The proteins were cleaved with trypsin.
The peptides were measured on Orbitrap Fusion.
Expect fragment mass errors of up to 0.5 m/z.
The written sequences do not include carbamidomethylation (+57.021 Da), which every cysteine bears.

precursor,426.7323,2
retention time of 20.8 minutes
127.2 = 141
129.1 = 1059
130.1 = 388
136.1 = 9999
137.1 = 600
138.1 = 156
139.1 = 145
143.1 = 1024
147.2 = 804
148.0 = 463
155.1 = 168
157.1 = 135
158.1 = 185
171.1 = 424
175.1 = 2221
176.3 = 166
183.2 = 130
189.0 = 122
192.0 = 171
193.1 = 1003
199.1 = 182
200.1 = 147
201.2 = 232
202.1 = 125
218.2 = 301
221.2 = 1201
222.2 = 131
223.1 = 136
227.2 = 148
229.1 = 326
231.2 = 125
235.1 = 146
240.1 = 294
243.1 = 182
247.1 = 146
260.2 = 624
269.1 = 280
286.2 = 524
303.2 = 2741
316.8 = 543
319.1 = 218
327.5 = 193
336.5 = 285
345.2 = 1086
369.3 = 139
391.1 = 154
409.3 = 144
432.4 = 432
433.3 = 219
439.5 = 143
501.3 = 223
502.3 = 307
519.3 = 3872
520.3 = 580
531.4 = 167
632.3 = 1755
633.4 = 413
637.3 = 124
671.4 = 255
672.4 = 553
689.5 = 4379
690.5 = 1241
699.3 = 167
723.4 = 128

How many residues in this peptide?
Length: 7 residues.

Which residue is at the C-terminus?
Arginine, symbol R.

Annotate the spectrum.
y6 = 689.5; y4 = 519.3; y2 = 303.2; y1 = 175.1; y5 = 632.3; y6 isotope = 690.5; b2 = 221.2; y6^2 = 345.2; a2 = 193.1; y4^2 = 260.2; y4 isotope = 520.3; y6-NH3 = 672.4; y5^2 = 316.8; y2-NH3 = 286.2; y3 = 432.4; y5 isotope = 633.4; y4-NH3 = 502.3; y6-H2O = 671.4; y4-H2O = 501.3

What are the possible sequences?
YGLSEKR (very strong, 99%)

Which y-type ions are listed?
y1, y2, y3, y4, y5 and y6.

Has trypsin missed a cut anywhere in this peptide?
1, on the C-terminal side of K6.

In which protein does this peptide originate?
Aspartate carbamoyltransferase catalytic subunit (pyrB, A0QWS1), residues 249 to 255.